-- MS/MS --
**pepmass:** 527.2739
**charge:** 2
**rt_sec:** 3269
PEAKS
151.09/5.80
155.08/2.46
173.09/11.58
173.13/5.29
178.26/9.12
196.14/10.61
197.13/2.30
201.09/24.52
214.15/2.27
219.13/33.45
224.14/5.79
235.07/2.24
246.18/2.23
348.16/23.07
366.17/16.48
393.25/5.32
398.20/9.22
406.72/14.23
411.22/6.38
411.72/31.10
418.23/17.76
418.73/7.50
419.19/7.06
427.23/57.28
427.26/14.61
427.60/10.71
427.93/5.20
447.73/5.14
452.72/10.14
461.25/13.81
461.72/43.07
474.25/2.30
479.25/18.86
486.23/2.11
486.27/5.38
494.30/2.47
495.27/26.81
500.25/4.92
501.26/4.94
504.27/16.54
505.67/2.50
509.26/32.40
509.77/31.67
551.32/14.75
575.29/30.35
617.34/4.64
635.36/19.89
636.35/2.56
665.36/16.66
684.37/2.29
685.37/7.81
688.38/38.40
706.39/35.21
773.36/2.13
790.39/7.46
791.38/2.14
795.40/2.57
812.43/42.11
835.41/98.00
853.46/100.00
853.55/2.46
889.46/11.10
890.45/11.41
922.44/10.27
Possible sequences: {"AEFARIM[Oxidation]SI": "99%"}
Molecular formula: C46H76N12O14S
Calculated mass: 1052.5325 Da
Error: +0.7 ppm
Cleavages seen: 7 of 8
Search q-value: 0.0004
Source protein: Alpha-actinin-1 (ACTN1, P12814)
Taxon: Homo sapiens
Residues the ladder does not order: A1-E2
Annotated peaks:
mz,ion
173.09,a2
201.09,b2
219.13,y2
235.07,int M[Oxidation]S
348.16,b3
366.17,y3
418.23,y7-H2O²⁺
419.19,b4
427.23,y7²⁺
452.72,b8-H2O²⁺
461.72,b8²⁺
479.25,y4
495.27,precursor-CH4SO²⁺
575.29,b5
617.34,y5-H2O
635.36,y5
688.38,b6
706.39,y6
835.41,b7
853.46,y7
922.44,b8

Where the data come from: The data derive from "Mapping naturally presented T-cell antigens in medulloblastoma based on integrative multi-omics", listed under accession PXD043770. The origin of the sample is Homo sapiens. Conditions of this sample: material: brain tumor tissue; clinical group: medulloblastoma; extract: HLA class I immunoprecipitation (W6/32). The analysis was done without digesting the sample with a protease. Spectra were recorded on Orbitrap Fusion Lumos using CID fragmentation.